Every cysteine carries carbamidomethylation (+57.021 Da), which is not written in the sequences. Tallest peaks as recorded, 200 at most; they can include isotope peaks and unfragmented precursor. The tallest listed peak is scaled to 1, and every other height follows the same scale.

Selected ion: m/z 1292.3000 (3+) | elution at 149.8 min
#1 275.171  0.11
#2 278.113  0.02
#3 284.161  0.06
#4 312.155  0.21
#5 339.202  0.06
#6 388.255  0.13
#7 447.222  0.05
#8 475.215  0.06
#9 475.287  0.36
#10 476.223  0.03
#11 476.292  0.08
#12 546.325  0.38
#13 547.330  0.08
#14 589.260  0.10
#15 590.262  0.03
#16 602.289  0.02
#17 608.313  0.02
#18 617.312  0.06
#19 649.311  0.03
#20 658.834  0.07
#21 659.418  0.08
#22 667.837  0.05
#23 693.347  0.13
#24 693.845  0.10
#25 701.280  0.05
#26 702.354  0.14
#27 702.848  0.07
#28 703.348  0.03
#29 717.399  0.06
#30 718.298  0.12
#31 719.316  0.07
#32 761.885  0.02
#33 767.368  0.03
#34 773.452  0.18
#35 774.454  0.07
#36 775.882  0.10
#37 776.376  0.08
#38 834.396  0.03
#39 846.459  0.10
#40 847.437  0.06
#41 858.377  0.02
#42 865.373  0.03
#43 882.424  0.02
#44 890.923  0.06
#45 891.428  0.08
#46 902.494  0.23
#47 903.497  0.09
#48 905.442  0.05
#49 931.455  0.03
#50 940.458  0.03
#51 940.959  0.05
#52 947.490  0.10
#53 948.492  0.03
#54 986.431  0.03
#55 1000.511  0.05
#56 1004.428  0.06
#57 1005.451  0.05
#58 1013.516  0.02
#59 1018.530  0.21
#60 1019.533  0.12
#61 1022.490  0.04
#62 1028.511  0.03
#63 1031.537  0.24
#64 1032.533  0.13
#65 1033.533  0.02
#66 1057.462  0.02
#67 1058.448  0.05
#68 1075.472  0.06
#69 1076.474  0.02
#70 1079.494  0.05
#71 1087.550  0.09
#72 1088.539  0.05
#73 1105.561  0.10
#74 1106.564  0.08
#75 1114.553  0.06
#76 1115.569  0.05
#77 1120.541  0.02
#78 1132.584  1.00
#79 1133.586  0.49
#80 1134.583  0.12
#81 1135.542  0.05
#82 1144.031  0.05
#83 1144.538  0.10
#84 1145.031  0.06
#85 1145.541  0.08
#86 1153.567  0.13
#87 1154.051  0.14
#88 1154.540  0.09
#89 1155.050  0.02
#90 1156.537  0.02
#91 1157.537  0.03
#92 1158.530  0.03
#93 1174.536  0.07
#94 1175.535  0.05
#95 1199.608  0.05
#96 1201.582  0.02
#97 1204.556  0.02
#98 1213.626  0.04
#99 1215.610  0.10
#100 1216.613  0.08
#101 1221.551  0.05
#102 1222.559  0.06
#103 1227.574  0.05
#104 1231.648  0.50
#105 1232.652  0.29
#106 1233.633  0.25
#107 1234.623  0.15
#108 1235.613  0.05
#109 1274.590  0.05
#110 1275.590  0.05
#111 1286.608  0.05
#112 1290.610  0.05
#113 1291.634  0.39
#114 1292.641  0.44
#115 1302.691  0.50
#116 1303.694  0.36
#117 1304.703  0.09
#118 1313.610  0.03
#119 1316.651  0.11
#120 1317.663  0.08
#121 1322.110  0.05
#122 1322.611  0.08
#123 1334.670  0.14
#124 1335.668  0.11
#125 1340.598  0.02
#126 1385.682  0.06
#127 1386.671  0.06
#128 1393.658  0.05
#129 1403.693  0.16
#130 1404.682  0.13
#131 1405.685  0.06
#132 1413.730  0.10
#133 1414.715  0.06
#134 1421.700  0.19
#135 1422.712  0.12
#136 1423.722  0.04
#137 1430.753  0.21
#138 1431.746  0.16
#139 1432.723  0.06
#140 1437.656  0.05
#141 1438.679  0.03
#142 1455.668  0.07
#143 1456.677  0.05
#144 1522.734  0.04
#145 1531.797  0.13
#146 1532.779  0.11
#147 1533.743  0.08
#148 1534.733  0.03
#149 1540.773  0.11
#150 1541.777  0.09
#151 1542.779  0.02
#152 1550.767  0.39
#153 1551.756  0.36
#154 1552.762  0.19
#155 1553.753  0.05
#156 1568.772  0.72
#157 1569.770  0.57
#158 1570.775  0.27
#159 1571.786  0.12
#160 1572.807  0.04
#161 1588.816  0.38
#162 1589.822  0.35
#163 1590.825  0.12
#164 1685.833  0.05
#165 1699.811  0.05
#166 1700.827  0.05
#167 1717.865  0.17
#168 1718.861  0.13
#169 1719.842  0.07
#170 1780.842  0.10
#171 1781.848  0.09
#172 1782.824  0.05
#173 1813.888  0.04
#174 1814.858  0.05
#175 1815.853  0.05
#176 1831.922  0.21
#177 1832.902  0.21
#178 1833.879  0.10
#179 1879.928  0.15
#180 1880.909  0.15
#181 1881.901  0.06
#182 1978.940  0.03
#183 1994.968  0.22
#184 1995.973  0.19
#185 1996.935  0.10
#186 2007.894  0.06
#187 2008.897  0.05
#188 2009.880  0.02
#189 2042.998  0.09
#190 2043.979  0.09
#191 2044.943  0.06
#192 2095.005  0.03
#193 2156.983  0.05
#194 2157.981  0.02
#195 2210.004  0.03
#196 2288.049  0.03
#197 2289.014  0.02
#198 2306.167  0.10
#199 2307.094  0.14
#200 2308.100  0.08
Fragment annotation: y2 +QK at 275.17, y3 +L at 388.26, y4 +S at 475.29, y5 +A at 546.33, y6 +I at 659.42, y7 +N at 773.45, y8 +E at 902.49, y9 +E at 1031.54, y10 +T at 1132.58, y11 +V at 1231.65, y12 +A at 1302.69, y13 +Q at 1430.75, y14 +T at 1531.80, y15 +G at 1588.82, y16 +E at 1717.87, y17 +N at 1831.92, y18 +Y at 1994.97, y21^2 +PDV at 1153.57, b6 at 717.40, b7 +E at 846.46, b8 +T at 947.49, b9 +A at 1018.53, b10 +S at 1105.56, b11 +Q at 1233.63, b11^2 at 617.31, b12 +T at 1334.67, b12^2 at 667.84, b13 +S at 1421.70, b14 +F at 1568.77, b16 +PD at 1780.84, b16^2 at 890.92, b17 +V at 1879.93, b17^2 at 940.46, b18 +Y at 2043.00, b22^2 at 1222.56, b23^2 +Q at 1286.61, b24^2 +A at 1322.11, y9-H2O at 1013.52, y11-H2O at 1213.63, y13-NH3 at 1413.73, y16-NH3 at 1700.83, y17-H2O at 1813.89, y17-NH3 at 1814.86, y21-H2O^2 at 1144.54, y27-NH3^2 at 1455.67, b9-H2O at 1000.51, b10-H2O at 1087.55, b10-NH3 at 1088.54, b11-H2O at 1215.61, b11-H2O^2 at 608.31, b12-H2O at 1316.65, b12-H2O^2 at 658.83, b13-H2O at 1403.69, b13-H2O^2 at 702.35, b14-H2O at 1550.77, b14-H2O^2 at 775.88, b16-NH3^2 at 882.42, b17-H2O^2 at 931.46, b24-NH3^2 at 1313.61, a14 at 1540.77, int(YN) at 278.11, int(PDV) at 312.16, int(PLQ) at 339.20, int(PDVY) at 475.22, int(PDVYN) at 589.26, int(PDVY) isotope at 476.22, y4 isotope at 476.29, y5 isotope at 547.33, int(PDVYN) isotope at 590.26, y7 isotope at 774.45, b16^2 isotope at 891.43, y8 isotope at 903.50, b17^2 isotope at 940.96, b8 isotope at 948.49, b9 isotope at 1019.53, y9 isotope at 1032.53, y9 2nd isotope at 1033.53, b10 isotope at 1106.56, y10 isotope at 1133.59, y10 2nd isotope at 1134.58, y21-H2O^2 isotope at 1145.03, y21-H2O^2 2nd isotope at 1145.54, b11-H2O isotope at 1216.61, y11 isotope at 1232.65, y12 isotope at 1303.69, y12 2nd isotope at 1304.70, b12-H2O isotope at 1317.66, b24^2 isotope at 1322.61, b12 isotope at 1335.67, b13 isotope at 1422.71, b13 2nd isotope at 1423.72, y13 isotope at 1431.75, a14 isotope at 1541.78, a14 2nd isotope at 1542.78, b14 isotope at 1569.77, b14 2nd isotope at 1570.78, b14 3rd isotope at 1571.79, y15 isotope at 1589.82, y15 2nd isotope at 1590.83, y16 isotope at 1718.86, b16 isotope at 1781.85, y17-NH3 isotope at 1815.85, y18 isotope at 1995.97
Suggested sequence: LPLQQHETASQTSFPDVYNEGTQAVTEENIASLQK as its M+1 isotope (0.80); else LPLQQHETASQTSFPDVYN[+0.9840]EGTQAVTEENIASLQK (0.10)
Either deamidation, or the instrument picked a heavier isotope.
From protein: Golgin subfamily B member 1 (GOLGB1, Q14789)
Protein positions: 441-475
Neutral mass: 3873.878 Da (M+1 peak)

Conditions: Sample species: Homo sapiens. Recorded for this sample: strain: OVISE; material: cultured cells; genotype: ARID1A mutant with tet-inducible wild-type ARID1A; treatment: doxycycline (ARID1A induction); dose: 1 µg/ml; time: 96 h; medium: RPMI 1640 with 10% fetal calf serum. Protease used: trypsin. Fragment ions were generated by HCD.